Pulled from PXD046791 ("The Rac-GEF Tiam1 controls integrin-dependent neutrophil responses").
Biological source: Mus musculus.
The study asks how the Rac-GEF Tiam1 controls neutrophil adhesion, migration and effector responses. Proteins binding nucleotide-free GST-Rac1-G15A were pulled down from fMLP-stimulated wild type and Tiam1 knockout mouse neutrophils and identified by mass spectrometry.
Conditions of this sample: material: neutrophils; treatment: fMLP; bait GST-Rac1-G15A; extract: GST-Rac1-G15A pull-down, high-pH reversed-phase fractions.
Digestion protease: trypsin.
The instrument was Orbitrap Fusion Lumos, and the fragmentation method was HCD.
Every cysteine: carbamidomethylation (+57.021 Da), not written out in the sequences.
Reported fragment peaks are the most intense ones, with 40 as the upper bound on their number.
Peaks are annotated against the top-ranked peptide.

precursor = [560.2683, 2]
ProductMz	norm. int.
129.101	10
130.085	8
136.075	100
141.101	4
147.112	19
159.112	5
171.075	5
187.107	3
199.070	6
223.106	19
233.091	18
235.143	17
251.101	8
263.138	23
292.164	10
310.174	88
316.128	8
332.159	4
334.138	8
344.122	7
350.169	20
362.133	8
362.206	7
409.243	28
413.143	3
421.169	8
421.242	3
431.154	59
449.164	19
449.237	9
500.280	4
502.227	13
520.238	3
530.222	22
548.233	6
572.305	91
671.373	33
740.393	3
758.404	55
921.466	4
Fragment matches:
147.112 → y1 +K
310.174 → y2 +Y
409.243 → y3 +V
572.305 → y4 +Y
671.373 → y5 +V
758.404 → y6 +S
921.466 → y7 +Y
199.070 → b2 +[Glu->pyro-Glu]-ES
362.133 → b3 +Y
449.164 → b4 +S
548.233 → b5 +V
129.101 → y1-H2O
130.085 → y1-NH3
292.164 → y2-H2O
740.393 → y6-H2O
344.122 → b3-H2O
431.154 → b4-H2O
530.222 → b5-H2O
171.075 → a2
334.138 → a3
421.169 → a4
520.238 → a5
159.112 → SV-CO internal
187.107 → SV internal
223.106 → SY-CO internal
233.091 → SY-H2O internal
235.143 → VY-CO internal
251.101 → SY internal
263.138 → VY internal
332.159 → YSV-H2O internal
350.169 → YSV internal
362.206 → VYV internal
449.237 → SVYV internal
136.075 → immonium Y
Assignment: [Glu->pyro-Glu]-ESYSVYVYK (75%); anything else (25%)
Observed mass: 1118.522 Da